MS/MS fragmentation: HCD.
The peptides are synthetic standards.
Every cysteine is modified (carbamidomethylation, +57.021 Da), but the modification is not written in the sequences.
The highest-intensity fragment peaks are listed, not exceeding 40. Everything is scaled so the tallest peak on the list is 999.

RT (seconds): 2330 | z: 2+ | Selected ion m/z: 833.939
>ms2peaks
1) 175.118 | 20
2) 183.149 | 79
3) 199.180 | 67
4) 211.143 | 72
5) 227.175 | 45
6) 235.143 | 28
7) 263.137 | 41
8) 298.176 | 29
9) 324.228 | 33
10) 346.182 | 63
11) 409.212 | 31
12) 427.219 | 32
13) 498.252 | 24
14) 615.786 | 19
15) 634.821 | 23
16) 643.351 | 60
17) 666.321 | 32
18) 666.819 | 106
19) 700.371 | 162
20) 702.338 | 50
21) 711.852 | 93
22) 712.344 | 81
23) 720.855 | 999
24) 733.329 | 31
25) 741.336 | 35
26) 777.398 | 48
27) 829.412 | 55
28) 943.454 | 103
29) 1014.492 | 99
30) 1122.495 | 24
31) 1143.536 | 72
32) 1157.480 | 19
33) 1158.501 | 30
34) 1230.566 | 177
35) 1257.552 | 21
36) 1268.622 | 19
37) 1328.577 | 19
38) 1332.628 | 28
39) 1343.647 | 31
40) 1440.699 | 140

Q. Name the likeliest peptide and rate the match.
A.
1) ILPLSEANEGPSLGNR, 0.99

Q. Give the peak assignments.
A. 175.118 = y1 | 183.149 = int(LP-CO) | 199.180 = a2 | 211.143 = int(LP) | 227.175 = b2 | 298.176 = int(PLS) | 324.228 = b3 | 346.182 = y3 | 427.219 = int(PLSE) | 498.252 = int(PLSEA) | 615.786 = y12++ | 643.351 = y6 | 700.371 = y7 | 711.852 = y14-H2O++ | 712.344 = y14-NH3++ | 720.855 = y14++ | 777.398 = y15++ | 829.412 = y8 | 943.454 = y9 | 1014.492 = y10 | 1143.536 = y11 | 1230.566 = y12 | 1343.647 = y13 | 1440.699 = y14

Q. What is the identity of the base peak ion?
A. At m/z 720.855 the ion is y14++, which denotes the last 14 residues (PLSEANEGPSLGNR), charge 2+.